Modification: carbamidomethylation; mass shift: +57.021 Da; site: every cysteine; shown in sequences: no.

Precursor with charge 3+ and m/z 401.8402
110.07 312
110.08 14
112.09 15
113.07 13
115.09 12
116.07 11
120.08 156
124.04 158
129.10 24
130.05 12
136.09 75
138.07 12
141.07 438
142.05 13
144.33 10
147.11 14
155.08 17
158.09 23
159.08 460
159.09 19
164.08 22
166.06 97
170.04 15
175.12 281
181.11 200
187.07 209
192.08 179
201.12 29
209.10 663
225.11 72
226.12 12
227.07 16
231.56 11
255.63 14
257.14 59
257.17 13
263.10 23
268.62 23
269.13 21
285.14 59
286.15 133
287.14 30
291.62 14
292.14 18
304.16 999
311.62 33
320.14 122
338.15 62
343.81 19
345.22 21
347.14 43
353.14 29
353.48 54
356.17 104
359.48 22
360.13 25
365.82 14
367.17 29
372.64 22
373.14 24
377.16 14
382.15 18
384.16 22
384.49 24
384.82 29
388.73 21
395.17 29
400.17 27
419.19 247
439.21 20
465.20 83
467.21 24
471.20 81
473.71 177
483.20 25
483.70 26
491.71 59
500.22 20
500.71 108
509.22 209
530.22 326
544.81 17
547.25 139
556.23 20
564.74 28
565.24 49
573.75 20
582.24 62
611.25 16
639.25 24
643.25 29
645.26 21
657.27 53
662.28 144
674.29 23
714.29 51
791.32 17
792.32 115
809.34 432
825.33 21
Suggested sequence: GEAHFDQDER
Confidence: 99%
Mods: none
Mass error: +2.9 ppm
Share of listed intensity explained: 71%
Protein match: Matrix metalloproteinase-28 (MMP28, Q9H239)
Location: 214-223
Residues the ladder does not order: none
Interpreted peaks: 304.16 y2, 209.10 int(AH), 159.08 a2, 809.34 y6, 530.22 y4-NH3, 110.07 immonium H, 175.12 y1, 419.19 y3, 187.07 b2, 509.22 y8 2+, 181.11 int(AH-CO), 473.71 y7 2+, 120.08 immonium F, 662.28 y5, 547.25 y4, 286.15 y2-H2O, 792.32 y6-NH3, 500.71 y8-NH3 2+, 356.17 int(AHF), 465.20 y7-NH3 2+, 471.20 int(AHFD), 257.14 int(HF-CO), 285.14 int(HF), 657.27 b6, 287.14 y2-NH3, 367.17 a4, 395.17 b4, 564.74 y9-H2O 2+, 400.17 int(HFD), 639.25 b6-H2O, 158.09 y1-NH3, 263.10 int(FD), 384.16 b7-H2O 2+, 500.22 y8-H2O 2+, 573.75 y9 2+, 112.09 immonium R-NH3, 377.16 b4-H2O

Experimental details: organism=Homo sapiens. Protease: trypsin. Fragmentation was carried out by HCD.